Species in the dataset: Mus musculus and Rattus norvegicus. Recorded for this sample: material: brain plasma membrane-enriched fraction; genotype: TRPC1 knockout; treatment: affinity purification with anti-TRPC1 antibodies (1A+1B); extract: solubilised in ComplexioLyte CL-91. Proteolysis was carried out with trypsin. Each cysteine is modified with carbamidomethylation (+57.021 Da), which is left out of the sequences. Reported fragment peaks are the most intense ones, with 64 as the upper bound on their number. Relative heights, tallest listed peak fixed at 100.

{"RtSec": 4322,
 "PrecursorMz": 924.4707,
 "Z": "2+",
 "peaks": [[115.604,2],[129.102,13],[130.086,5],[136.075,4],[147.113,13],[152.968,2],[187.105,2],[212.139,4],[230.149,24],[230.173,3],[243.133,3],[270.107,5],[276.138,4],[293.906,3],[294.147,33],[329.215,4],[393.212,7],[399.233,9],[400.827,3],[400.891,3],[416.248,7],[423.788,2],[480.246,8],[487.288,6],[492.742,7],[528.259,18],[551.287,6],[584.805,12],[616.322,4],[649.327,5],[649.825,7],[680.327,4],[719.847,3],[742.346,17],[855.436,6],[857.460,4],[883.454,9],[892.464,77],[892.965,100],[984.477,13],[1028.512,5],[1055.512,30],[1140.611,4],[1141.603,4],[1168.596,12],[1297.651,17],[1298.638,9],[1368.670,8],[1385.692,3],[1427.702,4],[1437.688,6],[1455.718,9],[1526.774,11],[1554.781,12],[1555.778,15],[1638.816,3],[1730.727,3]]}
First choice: T[+27.9949]IRPMDIEAIEASVM[+15.9949]K
Conf.: 0.70
Runners-up: [+27.9949]-TIRPMDIEAIEASVM[+15.9949]K, probability 0.10
Too few site-determining ions to place the modification firmly.
Labelled peaks, taking the likeliest candidate:
y1+ 147.113
y2+ 294.147
y3+ 393.212
y4+ 480.246
y5+ 551.287
y6+ 680.327
b2+ 243.133
b3+ 399.233
b6+ 742.346
b7+ 855.436
b8+ 984.477
b8++ 492.742
b9+ 1055.512
b9++ 528.259
b10+ 1168.596
b10++ 584.805
b11+ 1297.651
b11++ 649.327
b12+ 1368.670
b13+ 1455.718
b14+ 1554.781
y1-H2O+ 129.102
y1-NH3+ 130.086
y2-CH4SO+ 230.149
y2-H2O+ 276.138
y3-CH4SO+ 329.215
y4-CH4SO+ 416.248
y5-CH4SO+ 487.288
y6-CH4SO+ 616.322
y13-CH4SO+ 1385.692
b13-H2O+ 1437.688
b13-NH3++ 719.847
a10+ 1140.611
a13+ 1427.702
a14+ 1526.774
prec-CH4SO++ 892.464
int. SV 187.105
b11++ 13C 649.825
prec-CH4SO++ 13C 892.965
a10+ 13C 1141.603
b11+ 13C 1298.638
b14+ 13C 1555.778